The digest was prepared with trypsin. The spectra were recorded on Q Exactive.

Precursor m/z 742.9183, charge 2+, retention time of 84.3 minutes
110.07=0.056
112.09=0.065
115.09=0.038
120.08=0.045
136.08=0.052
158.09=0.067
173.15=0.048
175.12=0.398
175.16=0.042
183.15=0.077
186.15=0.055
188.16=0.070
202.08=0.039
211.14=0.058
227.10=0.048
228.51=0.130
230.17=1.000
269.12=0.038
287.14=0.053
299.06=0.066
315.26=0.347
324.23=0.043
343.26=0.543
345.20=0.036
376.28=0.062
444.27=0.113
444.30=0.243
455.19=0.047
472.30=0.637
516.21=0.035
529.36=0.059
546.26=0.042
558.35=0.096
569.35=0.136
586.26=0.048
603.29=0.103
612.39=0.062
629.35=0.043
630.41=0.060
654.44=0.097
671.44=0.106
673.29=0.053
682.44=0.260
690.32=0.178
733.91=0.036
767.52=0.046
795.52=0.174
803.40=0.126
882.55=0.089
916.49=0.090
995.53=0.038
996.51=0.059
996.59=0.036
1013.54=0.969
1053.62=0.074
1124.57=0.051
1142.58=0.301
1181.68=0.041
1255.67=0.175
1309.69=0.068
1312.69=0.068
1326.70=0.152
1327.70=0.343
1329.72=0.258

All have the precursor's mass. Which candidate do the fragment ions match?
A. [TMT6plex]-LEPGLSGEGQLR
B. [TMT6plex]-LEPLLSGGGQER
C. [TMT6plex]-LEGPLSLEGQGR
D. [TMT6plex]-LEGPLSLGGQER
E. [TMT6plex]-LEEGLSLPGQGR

B, sequence [TMT6plex]-LEPLLSGGGQER. b and y ions that find a matching peak: 7 for A, 17 for B, 6 for C, 9 for D and 5 for E.

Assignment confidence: 99%
Peak annotations: intact tag 230.17, y10 1013.54, b2 472.30, b1 343.26, y1 175.12, a1 315.26, y11 1142.58, b4 682.44, a2 444.30, y7 690.32, b5 795.52, b3 569.35, y8 803.40, y6 603.29, a4 654.44, y9 916.49, b6 882.55, internal PL-CO 183.15, b9 1053.62, y1-NH3 158.09, R-NH3 immonium 112.09, y10-NH3 996.51, internal PL 211.14, y2-NH3 287.14, y7-NH3 673.29, y11-H2O 1124.57, internal EP 227.10, y6-NH3 586.26, a5 767.52, internal PLL 324.23, y5 546.26, b10 1181.68, internal SGG 202.08, y10-H2O 995.53, prec-H2O++ 733.91, b8 996.59